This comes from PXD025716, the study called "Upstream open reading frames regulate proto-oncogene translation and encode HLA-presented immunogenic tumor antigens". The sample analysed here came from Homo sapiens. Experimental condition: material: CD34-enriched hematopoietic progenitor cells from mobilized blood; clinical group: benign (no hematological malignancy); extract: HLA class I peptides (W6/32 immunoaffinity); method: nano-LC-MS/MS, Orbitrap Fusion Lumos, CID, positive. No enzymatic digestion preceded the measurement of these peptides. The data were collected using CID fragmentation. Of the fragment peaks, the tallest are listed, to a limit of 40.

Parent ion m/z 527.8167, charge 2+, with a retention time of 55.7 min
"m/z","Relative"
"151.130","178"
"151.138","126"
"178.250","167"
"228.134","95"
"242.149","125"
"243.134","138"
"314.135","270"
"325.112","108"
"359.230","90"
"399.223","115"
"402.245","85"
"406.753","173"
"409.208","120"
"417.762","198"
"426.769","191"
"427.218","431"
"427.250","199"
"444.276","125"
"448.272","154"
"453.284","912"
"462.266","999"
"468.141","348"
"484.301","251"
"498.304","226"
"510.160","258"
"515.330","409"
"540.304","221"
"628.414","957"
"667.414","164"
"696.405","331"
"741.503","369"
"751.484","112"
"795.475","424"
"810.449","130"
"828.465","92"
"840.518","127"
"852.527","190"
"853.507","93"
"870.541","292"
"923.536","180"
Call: SPELIRVQL, probability 99%
Elemental formula: C47H83N13O14
Monoisotopic mass: 1053.6182 Da
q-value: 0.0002
Species: Homo sapiens
Residues whose order the peaks leave open: none
Peak labels: 228.134 (VQ internal), 242.149 (y2-H2O), 243.134 (y2-NH3), 314.135 (b3), 359.230 (y3), 399.223 (a4), 409.208 (b4-H2O), 426.769 (y7-H2O²⁺), 427.218 (b4), 462.266 (b8²⁺), 484.301 (y8²⁺), 498.304 (y4-NH3), 515.330 (y4), 540.304 (b5), 628.414 (y5), 696.405 (b6), 741.503 (y6), 795.475 (b7), 852.527 (y7-H2O), 853.507 (y7-NH3), 870.541 (y7), 923.536 (b8)